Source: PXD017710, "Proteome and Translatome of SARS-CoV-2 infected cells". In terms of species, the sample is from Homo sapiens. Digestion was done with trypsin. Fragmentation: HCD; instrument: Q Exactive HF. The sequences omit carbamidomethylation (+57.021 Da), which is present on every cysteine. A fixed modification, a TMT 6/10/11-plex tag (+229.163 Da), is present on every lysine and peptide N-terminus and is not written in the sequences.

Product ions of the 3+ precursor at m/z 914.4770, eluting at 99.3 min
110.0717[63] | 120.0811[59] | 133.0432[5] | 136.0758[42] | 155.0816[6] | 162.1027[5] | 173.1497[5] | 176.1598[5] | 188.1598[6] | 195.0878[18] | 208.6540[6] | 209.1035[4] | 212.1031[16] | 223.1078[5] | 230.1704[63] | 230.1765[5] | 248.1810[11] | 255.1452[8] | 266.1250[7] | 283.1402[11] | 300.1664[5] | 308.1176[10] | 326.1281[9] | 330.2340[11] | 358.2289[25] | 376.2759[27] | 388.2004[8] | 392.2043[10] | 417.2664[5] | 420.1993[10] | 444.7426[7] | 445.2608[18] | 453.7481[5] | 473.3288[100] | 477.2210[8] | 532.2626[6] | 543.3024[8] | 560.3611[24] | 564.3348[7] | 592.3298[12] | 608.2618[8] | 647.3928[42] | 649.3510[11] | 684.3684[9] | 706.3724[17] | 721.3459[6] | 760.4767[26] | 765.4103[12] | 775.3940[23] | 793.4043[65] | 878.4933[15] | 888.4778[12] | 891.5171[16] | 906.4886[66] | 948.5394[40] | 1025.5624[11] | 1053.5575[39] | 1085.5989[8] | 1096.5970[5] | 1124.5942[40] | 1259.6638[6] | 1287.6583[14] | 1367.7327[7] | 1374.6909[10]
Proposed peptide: QSFGGSLFAYSPGGAHGMLSSPK
Confidence: 99%
Elemental formula: C118[13C]8H191N29[15N]2O35S | Calculated mass: 2740.4049 Da | Matched intensity: 89% | From protein: AT-rich interactive domain-containing protein 3A (ARID3A, Q99856) | Position in protein: 352-374 | Organism: Homo sapiens | Neutral mass: 2740.409 Da | Stretches of unproven order: P12-A15
Annotated peaks:
- immonium H, 110.0717
- immonium F, 120.0811
- immonium Y, 136.0758
- internal PG, 155.0816
- internal HG, 195.0878
- internal AH, 209.1035
- internal PGG, 212.1031
- cleaved tag, 230.1704
- internal GAH, 266.1250
- internal PGGA, 283.1402
- internal HGM, 326.1281
- a1+, 330.2340
- b1+, 358.2289
- y1+, 376.2759
- a2+, 417.2664
- internal PGGAH, 420.1993
- b2+, 445.2608
- y2+, 473.3288
- internal PGGAHG, 477.2210
- y8++, 543.3024
- y3+, 560.3611
- a3+, 564.3348
- b3+, 592.3298
- y4+, 647.3928
- b4+, 649.3510
- y12++, 684.3684
- b5+, 706.3724
- y5+, 760.4767
- a6+, 765.4103
- b6-H2O+, 775.3940
- b6+, 793.4043
- a7+, 878.4933
- b7-H2O+, 888.4778
- y6+, 891.5171
- b7+, 906.4886
- y7+, 948.5394
- a8+, 1025.5624
- b8+, 1053.5575
- y8+, 1085.5989
- a9+, 1096.5970
- b9+, 1124.5942
- a10+, 1259.6638
- b10+, 1287.6583
- y12+, 1367.7327
- b11+, 1374.6909